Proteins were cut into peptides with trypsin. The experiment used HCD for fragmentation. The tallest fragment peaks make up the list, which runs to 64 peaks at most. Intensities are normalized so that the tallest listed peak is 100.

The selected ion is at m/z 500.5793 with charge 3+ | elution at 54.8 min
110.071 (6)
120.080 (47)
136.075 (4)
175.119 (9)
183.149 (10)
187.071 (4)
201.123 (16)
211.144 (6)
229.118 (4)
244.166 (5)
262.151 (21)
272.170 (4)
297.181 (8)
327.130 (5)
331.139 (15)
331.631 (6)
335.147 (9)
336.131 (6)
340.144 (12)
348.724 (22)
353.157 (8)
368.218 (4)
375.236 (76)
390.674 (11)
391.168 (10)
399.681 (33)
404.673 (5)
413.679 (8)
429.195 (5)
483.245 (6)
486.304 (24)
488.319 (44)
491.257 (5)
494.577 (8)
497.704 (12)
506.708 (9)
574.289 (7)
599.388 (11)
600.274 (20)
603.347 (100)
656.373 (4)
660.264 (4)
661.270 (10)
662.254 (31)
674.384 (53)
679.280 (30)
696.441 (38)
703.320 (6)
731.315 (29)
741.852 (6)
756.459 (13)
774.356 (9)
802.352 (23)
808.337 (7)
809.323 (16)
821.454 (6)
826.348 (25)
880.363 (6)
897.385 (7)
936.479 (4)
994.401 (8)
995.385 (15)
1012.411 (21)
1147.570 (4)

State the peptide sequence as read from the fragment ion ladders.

The 3+ precursor at m/z 500.5793 corresponds to a neutral mass of 1498.716 Da.

The y ions, taken from the C-terminus, build up from water plus a proton (19.018):
y1 175.119: +156.101 = R
y2 262.151: +87.032 = S
y3 375.236: +113.085 = L/I
y4 488.319: +113.083 = L/I
y5 603.347: +115.028 = D
y6 674.384: +71.037 = A
y7 821.454: +147.070 = F
y8 936.479: +115.025 = D
y10 1147.570: +211.091 = possibly N + P
Last y -> MH+ (whole peptide): 352.15 = an unassigned stretch

From the N-terminus, the b series, with one proton (1.007) as its origin:
b? 353.157: +352.150 = an unassigned stretch
b? 679.280: +326.123 = perhaps Y + Y
b? 826.348: +147.068 = F
b? 897.385: +71.037 = A
b? 1012.411: +115.026 = D

Partial sequence: {352.150}{211.091}DFADLLSR. I and L are not distinguished.

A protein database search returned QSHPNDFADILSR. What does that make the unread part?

QSH accounts for the 352.150 gap (calc. 352.150).
PN accounts for the 211.091 gap (calc. 211.096).
Whole peptide: calculated 1498.716 Da, measured 1498.716.

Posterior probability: 99%
Fragment matches: 175.12 (y1+); 262.15 (y2+); 375.24 (y3+); 488.32 (y4+); 603.35 (y5+); 674.38 (y6+); 821.45 (y7+); 936.48 (y8+); 1147.57 (y10+); 574.29 (y10++); 353.16 (b3+); 679.28 (b6+); 340.14 (b6++); 826.35 (b7+); 413.68 (b7++); 897.39 (b8+); 1012.41 (b9+); 506.71 (b9++); 656.37 (y6-H2O+); 335.15 (b3-H2O+); 336.13 (b3-NH3+); 661.27 (b6-H2O+); 662.25 (b6-NH3+); 331.14 (b6-H2O++); 331.63 (b6-NH3++); 808.34 (b7-H2O+); 809.32 (b7-NH3+); 404.67 (b7-H2O++); 880.36 (b8-NH3+); 994.40 (b9-H2O+); 995.39 (b9-NH3+); 497.70 (b9-H2O++); 494.58 (parent-H2O+++); 187.07 (internal AD); 201.12 (internal LS); 229.12 (internal DI); 327.13 (internal PND); 660.26 (internal PNDFAD); 110.07 (imm. H); 120.08 (imm. F)
Probably mixed in: RVGDDGMAPLTLPR [z=3] - 272.17 (y2+); 486.30 (y4+); 599.39 (y5+); 600.27 (b6+); 696.44 (y6+); 731.32 (b7+); 802.35 (b8+)